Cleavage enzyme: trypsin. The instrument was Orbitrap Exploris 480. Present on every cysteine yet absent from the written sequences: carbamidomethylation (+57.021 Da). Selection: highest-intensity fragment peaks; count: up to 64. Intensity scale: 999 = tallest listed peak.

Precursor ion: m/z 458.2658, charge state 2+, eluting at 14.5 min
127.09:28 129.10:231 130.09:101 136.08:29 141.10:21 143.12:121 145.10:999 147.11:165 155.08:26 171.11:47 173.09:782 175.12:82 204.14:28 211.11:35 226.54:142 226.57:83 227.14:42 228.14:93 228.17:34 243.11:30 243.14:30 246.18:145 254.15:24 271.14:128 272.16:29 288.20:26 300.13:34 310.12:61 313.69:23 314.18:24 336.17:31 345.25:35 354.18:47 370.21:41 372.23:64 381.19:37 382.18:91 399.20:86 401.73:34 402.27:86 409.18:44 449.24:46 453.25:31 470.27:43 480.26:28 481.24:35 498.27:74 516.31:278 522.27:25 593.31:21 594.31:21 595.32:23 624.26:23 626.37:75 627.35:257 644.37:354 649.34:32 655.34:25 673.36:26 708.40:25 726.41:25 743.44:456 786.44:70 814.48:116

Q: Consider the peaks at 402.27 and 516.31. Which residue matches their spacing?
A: Measured gap 114.04 versus residue mass 114.04: a match to asparagine (N).

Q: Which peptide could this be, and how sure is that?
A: TAVQNGVVK - 99%

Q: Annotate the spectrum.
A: a2 (145.10), b2 (173.09), y7 (743.44), y6 (644.37), y5 (516.31), y6-NH3 (627.35), y1-H2O (129.10), y1 (147.11), y2 (246.18), internal NGV (271.14), internal AV-CO (143.12), y8 (814.48), y1-NH3 (130.09), internal VQ (228.14), y4 (402.27), internal VQNG (399.20), y7++ (372.23), internal AV (171.11), internal NGVV (370.21), y3 (345.25), y2-H2O (228.17), internal QNG (300.13), b3 (272.16), b2-H2O (155.08), y7-NH3 (726.41), b3-H2O (254.15)

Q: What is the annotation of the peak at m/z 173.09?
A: At m/z 173.09: b2, corresponding to the first 2 residues (TA), charge 1+.

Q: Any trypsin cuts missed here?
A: No site was missed.

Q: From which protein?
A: Fructose-bisphosphate aldolase (DAEQUDRAFT_805213, A0A165LNJ1, Daedalea quercina), residues 276 to 284; number of other genes with the same peptide: 1.

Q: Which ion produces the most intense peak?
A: m/z 145.10 = a2; the first 2 residues (TA), charge 1+, minus CO.